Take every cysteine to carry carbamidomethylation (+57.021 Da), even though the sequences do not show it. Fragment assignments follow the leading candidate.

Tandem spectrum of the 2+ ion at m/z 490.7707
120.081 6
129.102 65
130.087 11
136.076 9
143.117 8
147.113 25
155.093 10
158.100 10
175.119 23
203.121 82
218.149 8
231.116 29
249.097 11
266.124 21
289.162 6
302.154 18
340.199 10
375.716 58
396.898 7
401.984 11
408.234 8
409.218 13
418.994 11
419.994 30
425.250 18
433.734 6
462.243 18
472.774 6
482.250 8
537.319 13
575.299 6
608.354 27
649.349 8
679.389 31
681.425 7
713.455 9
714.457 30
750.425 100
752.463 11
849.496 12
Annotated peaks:
136.076  imm. Y
175.119  y1
203.121  a2
231.116  b2
302.154  b3
340.199  y6^2+
375.716  y7^2+
409.218  y3
425.250  y8^2+
537.319  y4
608.354  y5
679.389  y6
750.425  y7
849.496  y8
Possible identities:
1. MVAAAKYAR (99%)
Formula: C43H73N13O11S
Monoisotopic mass: 979.5273 Da
Intensity explained: 55%
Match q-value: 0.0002
Source protein: ATP synthase F(1) complex subunit gamma, mitochondrial (ATP5F1C, P36542)
Position in protein: 50-58
Organism: Homo sapiens
Precursor neutral mass: 979.527 Da
Order taken from the database: Y7-A8

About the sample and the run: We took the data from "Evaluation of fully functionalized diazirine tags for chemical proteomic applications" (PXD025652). Sample origin: Homo sapiens. Enzyme: trypsin. The fragmentation method was HCD, and the measurements were made on Orbitrap Fusion Lumos.